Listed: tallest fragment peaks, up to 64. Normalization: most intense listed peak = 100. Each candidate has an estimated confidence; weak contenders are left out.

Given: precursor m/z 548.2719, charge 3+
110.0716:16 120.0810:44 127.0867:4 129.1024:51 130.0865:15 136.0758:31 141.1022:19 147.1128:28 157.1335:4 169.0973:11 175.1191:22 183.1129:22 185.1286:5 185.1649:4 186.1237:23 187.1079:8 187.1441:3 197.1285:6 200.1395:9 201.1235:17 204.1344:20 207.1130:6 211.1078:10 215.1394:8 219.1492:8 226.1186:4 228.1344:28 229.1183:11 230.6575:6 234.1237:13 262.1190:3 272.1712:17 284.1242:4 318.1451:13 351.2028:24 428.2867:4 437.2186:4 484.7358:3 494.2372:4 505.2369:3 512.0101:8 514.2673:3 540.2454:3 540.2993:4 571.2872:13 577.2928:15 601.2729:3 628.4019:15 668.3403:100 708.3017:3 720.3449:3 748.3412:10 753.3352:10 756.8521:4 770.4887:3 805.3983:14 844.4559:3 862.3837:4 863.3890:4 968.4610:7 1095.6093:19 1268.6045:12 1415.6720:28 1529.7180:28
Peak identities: 110.0716 -> immonium H, 120.0810 -> immonium F, 129.1024 -> y1-18, 130.0865 -> y1-17, 136.0758 -> immonium Y, 147.1128 -> y1, 186.1237 -> y2-18, 187.1079 -> y2-17, 200.1395 -> a2, 204.1344 -> y2, 211.1078 -> b2-17, 228.1344 -> b2, 234.1237 -> internal-NF-28, 262.1190 -> internal-NF, 318.1451 -> internal-PGY, 351.2028 -> y3, 484.7358 -> y8^2+, 514.2673 -> y4, 571.2872 -> y5, 577.2928 -> y9^2+, 601.2729 -> internal-DK[+57.0215]YH, 668.3403 -> y6, 720.3449 -> b11^2+, 756.8521 -> y12-17^2+, 805.3983 -> y7, 968.4610 -> y8, 1268.6045 -> y10, 1415.6720 -> y11, 1529.7180 -> y12
Likeliest peptide: INFDK[+57.0215]YHPGYFGK (85%); alternatively INFD[+57.0215]KYHPGYFGK (5%)
The site of the modification is ambiguous.
Theoretical neutral mass: 1641.7940 Da
Error: -0.1 ppm
Explained intensity: 67%
Backbone bonds with an ion: 12 of 12
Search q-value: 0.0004
Source protein: Large ribosomal subunit protein uL15 (Rpl27a, P14115)
Location: 43-55

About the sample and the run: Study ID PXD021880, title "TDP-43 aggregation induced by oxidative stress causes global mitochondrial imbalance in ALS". Material from Mus musculus was analysed. The proteins had been digested by trypsin. The data come from Q Exactive HF. Multiply charged fragments may be listed at their singly charged m/z, since the data were charge-deconvoluted.